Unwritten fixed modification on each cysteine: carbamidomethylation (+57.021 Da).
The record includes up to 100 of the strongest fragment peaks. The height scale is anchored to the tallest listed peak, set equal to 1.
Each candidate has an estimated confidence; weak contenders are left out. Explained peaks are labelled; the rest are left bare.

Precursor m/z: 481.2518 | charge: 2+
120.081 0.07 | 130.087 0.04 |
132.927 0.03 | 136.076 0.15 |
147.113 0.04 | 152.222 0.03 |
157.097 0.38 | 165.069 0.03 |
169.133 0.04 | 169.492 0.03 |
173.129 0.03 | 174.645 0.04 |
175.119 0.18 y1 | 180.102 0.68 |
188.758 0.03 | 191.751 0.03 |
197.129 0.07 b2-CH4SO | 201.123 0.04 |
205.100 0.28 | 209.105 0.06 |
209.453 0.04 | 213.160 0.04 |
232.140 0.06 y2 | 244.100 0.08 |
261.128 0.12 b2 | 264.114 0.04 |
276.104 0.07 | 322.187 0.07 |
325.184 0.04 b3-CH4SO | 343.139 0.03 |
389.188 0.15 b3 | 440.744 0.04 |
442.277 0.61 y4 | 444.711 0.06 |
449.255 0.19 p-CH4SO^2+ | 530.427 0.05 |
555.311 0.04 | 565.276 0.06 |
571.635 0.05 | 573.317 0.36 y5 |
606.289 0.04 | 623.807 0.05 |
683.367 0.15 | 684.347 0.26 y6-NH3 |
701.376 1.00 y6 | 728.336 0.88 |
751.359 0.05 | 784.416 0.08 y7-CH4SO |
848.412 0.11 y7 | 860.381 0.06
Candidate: LM(ox)QMPLGR
Assignment confidence: very high
Calculated monoisotopic mass: 960.4885 Da
Matched intensity: 45%
Protein: Uncharacterized protein LOC113505626 isoform X1 (LOC113505626, A0A7E5WTR7)
Neutral mass: 960.489 Da
Order not shown by the fragments: P5-L6

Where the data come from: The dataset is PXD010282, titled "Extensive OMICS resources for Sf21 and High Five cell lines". The study covers Spodoptera frugiperda and Trichoplusia ni. Recorded for this sample: strain: High Five; material: cells; extract: tryptic peptides, high pH reversed-phase prefractionated; method: MaxQuant Andromeda peak list, HCD FTMS. Cleavage enzyme: trypsin. The software merged each recognised isotope cluster into one peak at charge 1.